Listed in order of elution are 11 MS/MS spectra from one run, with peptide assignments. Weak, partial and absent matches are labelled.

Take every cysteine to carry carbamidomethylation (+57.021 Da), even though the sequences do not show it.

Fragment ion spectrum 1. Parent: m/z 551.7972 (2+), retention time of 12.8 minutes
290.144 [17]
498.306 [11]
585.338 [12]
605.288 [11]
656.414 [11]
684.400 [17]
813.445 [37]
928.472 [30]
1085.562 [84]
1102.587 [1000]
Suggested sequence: RVIESVEDR
ID confidence: highly likely
Calculated mass: 1101.5778 Da; Cleavages seen: 5 of 8; Specificity: one end was not made by the enzyme; Order not shown by the fragments: R1-E4
Interpreted peaks:
290.144 [17] (y2)
498.306 [11] (b4)
585.338 [12] (b5)
605.288 [11] (y5)
656.414 [11] (none)
684.400 [17] (b6)
813.445 [37] (b7)
928.472 [30] (b8)
1085.562 [84] (none)
1102.587 [1000] (prec)

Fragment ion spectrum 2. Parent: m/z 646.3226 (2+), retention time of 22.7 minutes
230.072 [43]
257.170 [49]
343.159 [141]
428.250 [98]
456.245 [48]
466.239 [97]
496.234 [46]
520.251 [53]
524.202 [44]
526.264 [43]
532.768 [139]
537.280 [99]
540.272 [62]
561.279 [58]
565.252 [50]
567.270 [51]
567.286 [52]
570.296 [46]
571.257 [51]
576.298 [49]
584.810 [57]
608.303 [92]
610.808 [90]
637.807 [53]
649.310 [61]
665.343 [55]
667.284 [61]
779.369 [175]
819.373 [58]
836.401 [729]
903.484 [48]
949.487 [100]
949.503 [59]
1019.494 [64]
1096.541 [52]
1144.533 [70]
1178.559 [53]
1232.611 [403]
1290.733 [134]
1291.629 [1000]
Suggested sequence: LN[+0.9840]NIGNQAYQR
ID confidence: more likely than not
Other candidates: LNN[+0.9840]IGNQAYQR [less likely]
Too few site-determining ions to place the modification firmly.
Organism: Flavobacterium johnsoniae
Interpreted peaks (first sequence):
230.072 [43] (none)
257.170 [49] (none)
343.159 [141] (b3)
428.250 [98] (a4)
456.245 [48] (b4)
466.239 [97] (y3)
496.234 [46] (b5-NH3)
520.251 [53] (y4-NH3)
524.202 [44] (none)
526.264 [43] (none)
532.768 [139] (none)
537.280 [99] (y4)
540.272 [62] (none)
561.279 [58] (none)
565.252 [50] (none)
567.270 [51] (none)
567.286 [52] (none)
570.296 [46] (none)
571.257 [51] (none)
576.298 [49] (none)
584.810 [57] (none)
608.303 [92] (none)
610.808 [90] (none)
637.807 [53] (prec-NH3++)
649.310 [61] (none)
665.343 [55] (y5)
667.284 [61] (none)
779.369 [175] (y6)
819.373 [58] (y7-NH3)
836.401 [729] (y7)
903.484 [48] (none)
949.487 [100] (y8)
949.503 [59] (none)
1019.494 [64] (none)
1096.541 [52] (none)
1144.533 [70] (none)
1178.559 [53] (y10)
1232.611 [403] (none)
1290.733 [134] (none)
1291.629 [1000] (none)

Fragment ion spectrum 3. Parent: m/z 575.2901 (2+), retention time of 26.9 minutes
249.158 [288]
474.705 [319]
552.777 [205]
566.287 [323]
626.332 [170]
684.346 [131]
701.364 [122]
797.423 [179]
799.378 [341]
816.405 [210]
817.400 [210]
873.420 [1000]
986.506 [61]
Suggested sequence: YLGN[+0.9840]GNLNAGR
ID confidence: highly likely
Calculated mass: 1148.5574 Da; Cleavages seen: 4 of 10; Organism: Flavobacterium johnsoniae; Order not shown by the fragments: G5-R11
Interpreted peaks:
249.158 [288] (a2)
474.705 [319] (none)
552.777 [205] (none)
566.287 [323] (prec-H2O++)
626.332 [170] (none)
684.346 [131] (y7-NH3)
701.364 [122] (y7)
797.423 [179] (none)
799.378 [341] (y8-NH3)
816.405 [210] (y8)
817.400 [210] (none)
873.420 [1000] (y9)
986.506 [61] (y10)

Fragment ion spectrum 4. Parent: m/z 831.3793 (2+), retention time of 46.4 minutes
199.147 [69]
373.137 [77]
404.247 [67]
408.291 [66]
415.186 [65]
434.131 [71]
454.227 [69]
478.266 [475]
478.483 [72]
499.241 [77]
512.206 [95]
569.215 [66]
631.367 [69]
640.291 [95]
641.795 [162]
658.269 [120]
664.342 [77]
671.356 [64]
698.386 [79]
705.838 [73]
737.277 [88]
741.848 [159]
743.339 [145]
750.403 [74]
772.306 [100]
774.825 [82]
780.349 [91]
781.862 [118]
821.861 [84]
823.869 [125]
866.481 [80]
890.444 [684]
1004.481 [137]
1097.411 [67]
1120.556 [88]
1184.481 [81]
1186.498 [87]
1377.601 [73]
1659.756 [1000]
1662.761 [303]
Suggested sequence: ADVQ[+0.9840]NENPEWPAYK
ID confidence: about even
Other candidates: ADVQN[+0.9840]ENPEWPAYK [less likely]
Too few site-determining ions to place the modification firmly.
Interpreted peaks (first sequence):
199.147 [69] (none)
373.137 [77] (internal Q[+0.9840]NE)
404.247 [67] (none)
408.291 [66] (none)
415.186 [65] (b4)
434.131 [71] (none)
454.227 [69] (none)
478.266 [475] (y4)
478.483 [72] (none)
499.241 [77] (none)
512.206 [95] (b5-NH3)
569.215 [66] (none)
631.367 [69] (none)
640.291 [95] (none)
641.795 [162] (none)
658.269 [120] (b6)
664.342 [77] (y5)
671.356 [64] (none)
698.386 [79] (none)
705.838 [73] (none)
737.277 [88] (none)
741.848 [159] (none)
743.339 [145] (none)
750.403 [74] (none)
772.306 [100] (b7)
774.825 [82] (none)
780.349 [91] (none)
781.862 [118] (none)
821.861 [84] (none)
823.869 [125] (none)
866.481 [80] (none)
890.444 [684] (y7)
1004.481 [137] (y8)
1097.411 [67] (none)
1120.556 [88] (none)
1184.481 [81] (b10)
1186.498 [87] (none)
1377.601 [73] (none)
1659.756 [1000] (none)
1662.761 [303] (none)

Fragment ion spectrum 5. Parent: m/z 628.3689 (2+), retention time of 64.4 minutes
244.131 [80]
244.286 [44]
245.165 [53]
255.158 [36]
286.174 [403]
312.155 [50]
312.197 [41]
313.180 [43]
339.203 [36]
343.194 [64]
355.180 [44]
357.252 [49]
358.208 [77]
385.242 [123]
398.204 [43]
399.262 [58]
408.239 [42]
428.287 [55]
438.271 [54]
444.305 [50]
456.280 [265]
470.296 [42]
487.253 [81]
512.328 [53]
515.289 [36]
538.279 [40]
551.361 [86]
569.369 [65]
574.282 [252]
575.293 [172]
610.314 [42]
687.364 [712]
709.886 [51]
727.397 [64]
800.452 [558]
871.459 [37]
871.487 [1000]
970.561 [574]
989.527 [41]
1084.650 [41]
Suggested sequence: TAIVAILSENPK
ID confidence: almost certain
Calculated mass: 1254.7184 Da; Cleavages seen: 7 of 11; Organism: Flavobacterium johnsoniae; Specificity: one end was not made by the enzyme; Order not shown by the fragments: T1-I3, N10-K12
Interpreted peaks:
244.131 [80] (none)
244.286 [44] (none)
245.165 [53] (none)
255.158 [36] (none)
286.174 [403] (b3)
312.155 [50] (none)
312.197 [41] (none)
313.180 [43] (none)
339.203 [36] (none)
343.194 [64] (none)
355.180 [44] (none)
357.252 [49] (a4)
358.208 [77] (y3)
385.242 [123] (b4)
398.204 [43] (none)
399.262 [58] (none)
408.239 [42] (none)
428.287 [55] (a5)
438.271 [54] (b5-H2O)
444.305 [50] (none)
456.280 [265] (b5)
470.296 [42] (none)
487.253 [81] (y4)
512.328 [53] (none)
515.289 [36] (none)
538.279 [40] (none)
551.361 [86] (b6-H2O)
569.369 [65] (b6)
574.282 [252] (y5)
575.293 [172] (none)
610.314 [42] (none)
687.364 [712] (y6)
709.886 [51] (none)
727.397 [64] (none)
800.452 [558] (y7)
871.459 [37] (none)
871.487 [1000] (y8)
970.561 [574] (y9)
989.527 [41] (none)
1084.650 [41] (none)

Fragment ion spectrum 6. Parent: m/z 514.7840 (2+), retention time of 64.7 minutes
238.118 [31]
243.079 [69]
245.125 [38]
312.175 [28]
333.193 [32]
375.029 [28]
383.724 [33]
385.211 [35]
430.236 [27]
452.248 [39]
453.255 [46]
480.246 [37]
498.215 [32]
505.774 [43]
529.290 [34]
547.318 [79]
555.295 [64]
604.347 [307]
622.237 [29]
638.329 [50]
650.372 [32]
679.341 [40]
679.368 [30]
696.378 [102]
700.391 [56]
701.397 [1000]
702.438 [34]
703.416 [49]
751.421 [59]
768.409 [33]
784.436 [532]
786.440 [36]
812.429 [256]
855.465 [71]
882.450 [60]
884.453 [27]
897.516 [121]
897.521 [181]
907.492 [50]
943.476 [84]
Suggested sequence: MLT[-18.0106]PGTLWK
ID confidence: highly likely
Calculated mass: 1027.5525 Da; Cleavages seen: 7 of 8; Order not shown by the fragments: T6-L7
Interpreted peaks:
238.118 [31] (internal T[-18.0106]PG)
243.079 [69] (none)
245.125 [38] (none)
312.175 [28] (none)
333.193 [32] (y2)
375.029 [28] (none)
383.724 [33] (none)
385.211 [35] (none)
430.236 [27] (none)
452.248 [39] (none)
453.255 [46] (none)
480.246 [37] (none)
498.215 [32] (none)
505.774 [43] (prec-H2O++)
529.290 [34] (none)
547.318 [79] (y4)
555.295 [64] (internal PGTLW)
604.347 [307] (y5)
622.237 [29] (none)
638.329 [50] (none)
650.372 [32] (none)
679.341 [40] (none)
679.368 [30] (none)
696.378 [102] (b7)
700.391 [56] (none)
701.397 [1000] (y6)
702.438 [34] (none)
703.416 [49] (none)
751.421 [59] (none)
768.409 [33] (none)
784.436 [532] (y7)
786.440 [36] (none)
812.429 [256] (none)
855.465 [71] (none)
882.450 [60] (b8)
884.453 [27] (none)
897.516 [121] (none)
897.521 [181] (y8)
907.492 [50] (none)
943.476 [84] (none)

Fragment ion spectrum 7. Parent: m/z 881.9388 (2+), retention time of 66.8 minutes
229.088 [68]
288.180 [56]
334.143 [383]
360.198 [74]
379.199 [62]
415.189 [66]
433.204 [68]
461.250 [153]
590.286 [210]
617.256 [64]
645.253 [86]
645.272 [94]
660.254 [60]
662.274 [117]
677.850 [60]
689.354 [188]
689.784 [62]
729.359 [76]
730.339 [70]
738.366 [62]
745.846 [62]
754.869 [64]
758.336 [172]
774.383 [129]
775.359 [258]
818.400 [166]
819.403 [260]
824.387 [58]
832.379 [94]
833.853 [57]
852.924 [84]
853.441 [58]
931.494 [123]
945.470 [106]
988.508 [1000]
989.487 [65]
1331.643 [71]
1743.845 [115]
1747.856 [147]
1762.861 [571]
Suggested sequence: FADVN[+0.9840]NIGLEVETNAR
ID confidence: more likely than not
Other candidates: FADVNN[+0.9840]IGLEVETNAR [less likely]
Too few site-determining ions to place the modification firmly.
Interpreted peaks (first sequence):
229.088 [68] (none)
288.180 [56] (none)
334.143 [383] (b3)
360.198 [74] (y3)
379.199 [62] (none)
415.189 [66] (none)
433.204 [68] (b4)
461.250 [153] (y4)
590.286 [210] (y5)
617.256 [64] (none)
645.253 [86] (b6-NH3)
645.272 [94] (none)
660.254 [60] (none)
662.274 [117] (b6)
677.850 [60] (none)
689.354 [188] (y6)
689.784 [62] (none)
729.359 [76] (none)
730.339 [70] (none)
738.366 [62] (none)
745.846 [62] (none)
754.869 [64] (none)
758.336 [172] (b7-NH3)
774.383 [129] (none)
775.359 [258] (b7)
818.400 [166] (y7)
819.403 [260] (none)
824.387 [58] (none)
832.379 [94] (b8)
833.853 [57] (none)
852.924 [84] (none)
853.441 [58] (none)
931.494 [123] (y8)
945.470 [106] (b9)
988.508 [1000] (y9)
989.487 [65] (none)
1331.643 [71] (none)
1743.845 [115] (none)
1747.856 [147] (none)
1762.861 [571] (prec)

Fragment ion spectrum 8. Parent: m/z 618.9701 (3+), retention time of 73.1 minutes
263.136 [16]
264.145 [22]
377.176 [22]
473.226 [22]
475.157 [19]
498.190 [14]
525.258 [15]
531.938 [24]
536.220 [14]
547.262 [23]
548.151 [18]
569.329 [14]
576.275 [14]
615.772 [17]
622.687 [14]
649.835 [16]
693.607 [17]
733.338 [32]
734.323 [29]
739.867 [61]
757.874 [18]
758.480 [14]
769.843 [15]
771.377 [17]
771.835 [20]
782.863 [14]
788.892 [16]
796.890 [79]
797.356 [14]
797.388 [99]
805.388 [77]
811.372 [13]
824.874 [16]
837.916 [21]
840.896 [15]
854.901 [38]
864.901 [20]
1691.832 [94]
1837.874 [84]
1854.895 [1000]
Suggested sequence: YVNYELNYLTVGAVAK and a calcium ion in place of two protons (+37.947 Da), position not fixed by the fragments
ID confidence: about even
Interpreted peaks:
263.136 [16] (b2)
264.145 [22] (none)
377.176 [22] (b3)
473.226 [22] (none)
475.157 [19] (none)
498.190 [14] (none)
525.258 [15] (none)
531.938 [24] (none)
536.220 [14] (none)
547.262 [23] (none)
548.151 [18] (none)
569.329 [14] (none)
576.275 [14] (none)
615.772 [17] (none)
622.687 [14] (none)
649.835 [16] (none)
693.607 [17] (none)
733.338 [32] (none)
734.323 [29] (none)
739.867 [61] (y13++)
757.874 [18] (none)
758.480 [14] (y8)
769.843 [15] (none)
771.377 [17] (none)
771.835 [20] (none)
782.863 [14] (none)
788.892 [16] (none)
796.890 [79] (y14++)
797.356 [14] (none)
797.388 [99] (y14++ iso1)
805.388 [77] (none)
811.372 [13] (none)
824.874 [16] (none)
837.916 [21] (y15-NH3++)
840.896 [15] (none)
854.901 [38] (none)
864.901 [20] (none)
1691.832 [94] (y15)
1837.874 [84] (none)
1854.895 [1000] (prec)

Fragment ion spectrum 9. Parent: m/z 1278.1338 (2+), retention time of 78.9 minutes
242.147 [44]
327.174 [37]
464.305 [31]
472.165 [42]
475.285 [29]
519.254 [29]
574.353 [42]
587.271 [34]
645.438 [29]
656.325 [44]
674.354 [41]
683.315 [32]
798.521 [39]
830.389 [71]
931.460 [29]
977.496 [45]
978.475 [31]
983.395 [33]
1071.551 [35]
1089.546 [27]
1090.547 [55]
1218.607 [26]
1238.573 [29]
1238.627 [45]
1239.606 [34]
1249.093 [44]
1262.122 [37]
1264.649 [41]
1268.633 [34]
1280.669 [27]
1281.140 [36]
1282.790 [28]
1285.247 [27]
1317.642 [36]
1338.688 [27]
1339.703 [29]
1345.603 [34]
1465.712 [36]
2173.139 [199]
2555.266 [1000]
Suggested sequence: ETLEDIQ[+0.9840]FIGAVGGFSNSDVLGSAK
ID confidence: about even
Other candidates: ETLEDIQFIGAVGGFSNSDVLGSAK as its M+1 isotope [less likely]; ETLEDIQFIGAVGGFSN[+0.9840]SDVLGSAK [less likely]
Organism: Flavobacterium johnsoniae
Interpreted peaks (first sequence):
242.147 [44] (none)
327.174 [37] (none)
464.305 [31] (none)
472.165 [42] (none)
475.285 [29] (y5)
519.254 [29] (none)
574.353 [42] (y6)
587.271 [34] (none)
645.438 [29] (none)
656.325 [44] (none)
674.354 [41] (none)
683.315 [32] (b6-H2O)
798.521 [39] (none)
830.389 [71] (b7)
931.460 [29] (none)
977.496 [45] (y10)
978.475 [31] (none)
983.395 [33] (none)
1071.551 [35] (none)
1089.546 [27] (none)
1090.547 [55] (b9)
1218.607 [26] (b11)
1238.573 [29] (none)
1238.627 [45] (none)
1239.606 [34] (none)
1249.093 [44] (none)
1262.122 [37] (none)
1264.649 [41] (none)
1268.633 [34] (none)
1280.669 [27] (none)
1281.140 [36] (none)
1282.790 [28] (none)
1285.247 [27] (none)
1317.642 [36] (b12)
1338.688 [27] (none)
1339.703 [29] (none)
1345.603 [34] (none)
1465.712 [36] (y16)
2173.139 [199] (none)
2555.266 [1000] (prec)

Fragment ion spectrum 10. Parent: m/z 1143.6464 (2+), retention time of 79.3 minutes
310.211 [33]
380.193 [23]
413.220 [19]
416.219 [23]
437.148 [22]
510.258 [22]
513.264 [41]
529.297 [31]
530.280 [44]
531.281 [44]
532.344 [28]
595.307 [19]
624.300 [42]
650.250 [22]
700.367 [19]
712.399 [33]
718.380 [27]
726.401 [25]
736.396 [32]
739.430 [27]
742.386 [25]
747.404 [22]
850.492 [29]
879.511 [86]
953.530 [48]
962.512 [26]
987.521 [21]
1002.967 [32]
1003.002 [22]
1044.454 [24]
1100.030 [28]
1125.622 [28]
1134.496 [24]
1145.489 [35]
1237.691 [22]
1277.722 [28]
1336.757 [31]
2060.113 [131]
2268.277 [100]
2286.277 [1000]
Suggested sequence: IITN[+0.9840]SPVVQGINISLLNTNFK
ID confidence: more likely than not
Interpreted peaks:
310.211 [33] (b3-H2O)
380.193 [23] (none)
413.220 [19] (none)
416.219 [23] (none)
437.148 [22] (none)
510.258 [22] (none)
513.264 [41] (b5-NH3)
529.297 [31] (none)
530.280 [44] (b5)
531.281 [44] (none)
532.344 [28] (none)
595.307 [19] (none)
624.300 [42] (none)
650.250 [22] (none)
700.367 [19] (none)
712.399 [33] (none)
718.380 [27] (y6-H2O)
726.401 [25] (b7)
736.396 [32] (y6)
739.430 [27] (none)
742.386 [25] (none)
747.404 [22] (none)
850.492 [29] (none)
879.511 [86] (none)
953.530 [48] (b9)
962.512 [26] (none)
987.521 [21] (none)
1002.967 [32] (none)
1003.002 [22] (none)
1044.454 [24] (none)
1100.030 [28] (none)
1125.622 [28] (none)
1134.496 [24] (none)
1145.489 [35] (none)
1237.691 [22] (b12)
1277.722 [28] (none)
1336.757 [31] (none)
2060.113 [131] (y19)
2268.277 [100] (none)
2286.277 [1000] (prec)

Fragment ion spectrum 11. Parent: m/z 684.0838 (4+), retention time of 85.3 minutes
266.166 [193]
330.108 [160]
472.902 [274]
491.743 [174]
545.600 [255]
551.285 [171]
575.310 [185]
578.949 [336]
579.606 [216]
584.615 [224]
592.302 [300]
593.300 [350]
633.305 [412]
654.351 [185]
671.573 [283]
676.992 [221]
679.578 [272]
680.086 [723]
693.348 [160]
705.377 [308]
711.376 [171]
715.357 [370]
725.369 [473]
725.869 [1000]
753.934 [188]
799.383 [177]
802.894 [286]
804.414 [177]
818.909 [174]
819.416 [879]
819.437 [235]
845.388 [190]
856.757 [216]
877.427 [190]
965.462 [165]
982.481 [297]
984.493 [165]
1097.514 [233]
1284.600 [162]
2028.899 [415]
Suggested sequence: KNYYHKPVASFNWDYNINETTK as its M+1 isotope
ID confidence: more likely than not
Other candidates: KN[+0.9840]YYHKPVASFNWDYNINETTK [less likely]
Organism: Flavobacterium johnsoniae
Interpreted peaks (first sequence):
266.166 [193] (none)
330.108 [160] (none)
472.902 [274] (none)
491.743 [174] (y8++)
545.600 [255] (none)
551.285 [171] (b9++)
575.310 [185] (none)
578.949 [336] (none)
579.606 [216] (none)
584.615 [224] (none)
592.302 [300] (y5)
593.300 [350] (y5 iso1)
633.305 [412] (y10-H2O++)
654.351 [185] (none)
671.573 [283] (none)
676.992 [221] (none)
679.578 [272] (prec-NH3++++)
680.086 [723] (none)
693.348 [160] (none)
705.377 [308] (y6)
711.376 [171] (none)
715.357 [370] (none)
725.369 [473] (b12++)
725.869 [1000] (b12++ iso1)
753.934 [188] (none)
799.383 [177] (none)
802.894 [286] (none)
804.414 [177] (none)
818.909 [174] (none)
819.416 [879] (y7)
819.437 [235] (none)
845.388 [190] (none)
856.757 [216] (none)
877.427 [190] (none)
965.462 [165] (y8-NH3)
982.481 [297] (y8)
984.493 [165] (none)
1097.514 [233] (y9)
1284.600 [162] (b21-H2O++)
2028.899 [415] (none)

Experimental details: The sample comes from Flavobacterium johnsoniae. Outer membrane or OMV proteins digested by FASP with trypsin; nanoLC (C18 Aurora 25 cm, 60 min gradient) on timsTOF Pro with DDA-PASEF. Sample conditions: medium: CYE medium. Protease used: trypsin. Measured on timsTOF Pro.